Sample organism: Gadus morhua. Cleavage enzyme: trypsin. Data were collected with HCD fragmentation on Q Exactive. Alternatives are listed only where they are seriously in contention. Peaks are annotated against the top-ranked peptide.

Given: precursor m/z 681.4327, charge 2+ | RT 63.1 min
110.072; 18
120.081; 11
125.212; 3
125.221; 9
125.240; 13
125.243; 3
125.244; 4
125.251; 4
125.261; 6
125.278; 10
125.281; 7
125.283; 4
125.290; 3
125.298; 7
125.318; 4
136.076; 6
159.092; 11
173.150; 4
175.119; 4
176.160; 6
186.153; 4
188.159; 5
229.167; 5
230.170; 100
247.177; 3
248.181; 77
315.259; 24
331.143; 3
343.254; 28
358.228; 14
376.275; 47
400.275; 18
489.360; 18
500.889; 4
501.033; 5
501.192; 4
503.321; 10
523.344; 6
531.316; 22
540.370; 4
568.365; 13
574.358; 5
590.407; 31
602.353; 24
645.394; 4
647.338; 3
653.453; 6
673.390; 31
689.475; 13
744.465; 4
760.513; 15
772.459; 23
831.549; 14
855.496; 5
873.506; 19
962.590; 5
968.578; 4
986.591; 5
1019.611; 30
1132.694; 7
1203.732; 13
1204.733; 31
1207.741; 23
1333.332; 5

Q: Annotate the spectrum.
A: 230.170 whole tag | 315.259 a(1) | 331.143 GMAA internal | 343.254 b(1) | 376.275 y(1) | 400.275 b(2) | 489.360 y(2) | 503.321 a(3) | 531.316 b(3) | 574.358 a(4) | 590.407 y(3) | 602.353 b(4) | 645.394 a(5) | 673.390 b(5) | 689.475 y(4) | 744.465 a(6) | 760.513 y(5) | 772.459 b(6) | 831.549 y(6) | 855.496 b(7)-18 | 873.506 b(7) | 962.590 y(7) | 968.578 b(8)-18 | 986.591 b(8) | 1019.611 y(8)

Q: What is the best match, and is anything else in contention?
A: {"[+229.1629]-IGMAAVTLK[+229.1629]": "99%"}

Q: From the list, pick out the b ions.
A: b1, b2, b3, b4, b5, b6, b7 and b8.

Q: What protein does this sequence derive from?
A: long-chain-fatty-acid--CoA ligase (A0A8C4Z0W8), residues 523 to 531.